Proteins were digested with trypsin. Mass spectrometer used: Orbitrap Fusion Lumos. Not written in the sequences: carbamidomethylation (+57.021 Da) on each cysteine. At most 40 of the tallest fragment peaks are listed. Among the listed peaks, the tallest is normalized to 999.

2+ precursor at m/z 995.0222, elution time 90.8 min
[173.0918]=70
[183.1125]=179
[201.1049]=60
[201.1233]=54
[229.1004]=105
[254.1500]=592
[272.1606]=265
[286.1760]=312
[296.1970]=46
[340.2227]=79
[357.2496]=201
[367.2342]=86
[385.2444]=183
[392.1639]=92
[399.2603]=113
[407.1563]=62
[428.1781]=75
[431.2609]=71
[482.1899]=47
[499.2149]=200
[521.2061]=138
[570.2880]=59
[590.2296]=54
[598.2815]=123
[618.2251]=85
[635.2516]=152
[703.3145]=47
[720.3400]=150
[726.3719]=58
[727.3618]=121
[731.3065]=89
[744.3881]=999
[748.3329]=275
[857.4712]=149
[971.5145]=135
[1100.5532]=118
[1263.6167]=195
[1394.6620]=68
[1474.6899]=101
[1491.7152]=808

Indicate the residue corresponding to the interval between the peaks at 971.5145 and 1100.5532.
The gap comes to 129.0387. The residue that fits is glutamate (E), residue mass 129.0426.

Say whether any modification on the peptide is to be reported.
No, there is none to report.

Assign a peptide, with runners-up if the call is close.
VTALLPMYENLPSENAVK (very strong, 99%)

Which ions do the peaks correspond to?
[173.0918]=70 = internal-TA
[183.1125]=179 = b2-H2O
[201.1049]=60 = internal-PM-CO
[201.1233]=54 = b2
[229.1004]=105 = internal-PM
[254.1500]=592 = b3-H2O
[272.1606]=265 = b3
[286.1760]=312 = internal-TAL
[296.1970]=46 = n/a
[340.2227]=79 = n/a
[357.2496]=201 = a4
[367.2342]=86 = b4-H2O
[385.2444]=183 = b4
[392.1639]=92 = internal-PMY
[399.2603]=113 = internal-TALL
[407.1563]=62 = internal-YEN
[428.1781]=75 = internal-PSEN
[431.2609]=71 = y4
[482.1899]=47 = n/a
[499.2149]=200 = internal-PSENA
[521.2061]=138 = internal-PMYE
[570.2880]=59 = n/a
[590.2296]=54 = n/a
[598.2815]=123 = internal-PSENAV
[618.2251]=85 = n/a
[635.2516]=152 = internal-PMYEN
[703.3145]=47 = n/a
[720.3400]=150 = n/a
[726.3719]=58 = y7-H2O
[727.3618]=121 = y7-NH3
[731.3065]=89 = n/a
[744.3881]=999 = y7
[748.3329]=275 = internal-PMYENL
[857.4712]=149 = y8
[971.5145]=135 = y9
[1100.5532]=118 = y10
[1263.6167]=195 = y11
[1394.6620]=68 = y12
[1474.6899]=101 = y13-NH3
[1491.7152]=808 = y13

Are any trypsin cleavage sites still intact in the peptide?
Count: 0.